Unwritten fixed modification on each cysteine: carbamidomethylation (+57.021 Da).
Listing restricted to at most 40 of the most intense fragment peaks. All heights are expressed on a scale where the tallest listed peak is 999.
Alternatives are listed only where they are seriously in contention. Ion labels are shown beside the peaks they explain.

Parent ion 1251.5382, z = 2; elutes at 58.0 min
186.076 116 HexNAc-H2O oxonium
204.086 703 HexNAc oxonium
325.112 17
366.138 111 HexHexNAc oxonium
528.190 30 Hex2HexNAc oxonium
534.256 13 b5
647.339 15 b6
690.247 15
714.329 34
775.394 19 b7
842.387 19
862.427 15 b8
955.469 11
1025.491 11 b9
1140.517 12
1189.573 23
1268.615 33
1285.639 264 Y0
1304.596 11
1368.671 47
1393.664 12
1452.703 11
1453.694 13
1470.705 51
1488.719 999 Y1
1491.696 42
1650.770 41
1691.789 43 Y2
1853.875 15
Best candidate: ALDSFLQSYN[Glycan:HexNAc2Hex5]K (0.90)
Modified residues: an N-glycan of composition HexNAc2Hex5 on N10
Precursor mass error: +1.6 ppm
Bond coverage: 5 of 10
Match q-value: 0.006
Protein match: Sodium/potassium-transporting ATPase subunit beta-2 (100120521, A0A7M7G561)
Residues: 122-132
Organism: Nasonia vitripennis
Neutral mass: 2501.062 Da

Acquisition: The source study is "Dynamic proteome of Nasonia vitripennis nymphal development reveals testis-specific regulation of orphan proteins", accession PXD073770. Sample organism: Nasonia vitripennis. Cleaved with trypsin. Spectra were acquired on Q Exactive HF.